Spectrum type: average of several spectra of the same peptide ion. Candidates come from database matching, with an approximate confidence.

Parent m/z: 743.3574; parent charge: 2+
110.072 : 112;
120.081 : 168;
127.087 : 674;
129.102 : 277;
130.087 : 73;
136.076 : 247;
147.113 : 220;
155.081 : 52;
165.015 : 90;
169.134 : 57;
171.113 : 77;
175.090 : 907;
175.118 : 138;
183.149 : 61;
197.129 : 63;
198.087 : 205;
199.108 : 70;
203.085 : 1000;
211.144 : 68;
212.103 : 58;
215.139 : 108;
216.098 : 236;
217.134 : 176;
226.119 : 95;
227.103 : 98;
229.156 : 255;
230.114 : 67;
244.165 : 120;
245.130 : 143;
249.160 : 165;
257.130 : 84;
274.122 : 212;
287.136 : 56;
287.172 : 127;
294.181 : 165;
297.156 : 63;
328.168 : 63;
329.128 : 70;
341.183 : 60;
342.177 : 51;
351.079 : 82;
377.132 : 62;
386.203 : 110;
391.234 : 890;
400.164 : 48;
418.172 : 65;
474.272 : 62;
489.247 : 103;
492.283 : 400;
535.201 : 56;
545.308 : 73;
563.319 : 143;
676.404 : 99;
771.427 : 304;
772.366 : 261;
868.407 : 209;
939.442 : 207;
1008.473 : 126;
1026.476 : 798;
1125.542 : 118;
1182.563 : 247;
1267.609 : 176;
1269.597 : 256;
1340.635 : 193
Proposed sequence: AMASGVSAC(+31.99)LATPFK
ID confidence: high
Elemental formula: C63H104N16O21S2 | Calculated monoisotopic mass: 1484.7003 Da | Backbone bonds with an ion: 9 of 14 | Organism: Escherichia coli
Peak identities:
y1	147.113
y2	294.181
y3	391.234
y4	492.283
y5	563.319
y6	676.404
b2	203.085
b3	274.122
b5	418.172
y1-H2O	129.102
y1-NH3	130.087
y4-H2O	474.272
y5-H2O	545.308
b5-H2O	400.164
a2	175.090
internal-ASG-H2O	198.087
internal-ASG	216.098
imm F	120.081

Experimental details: Sampled organism(s): Escherichia coli. MS2 fragmentation method: HCD.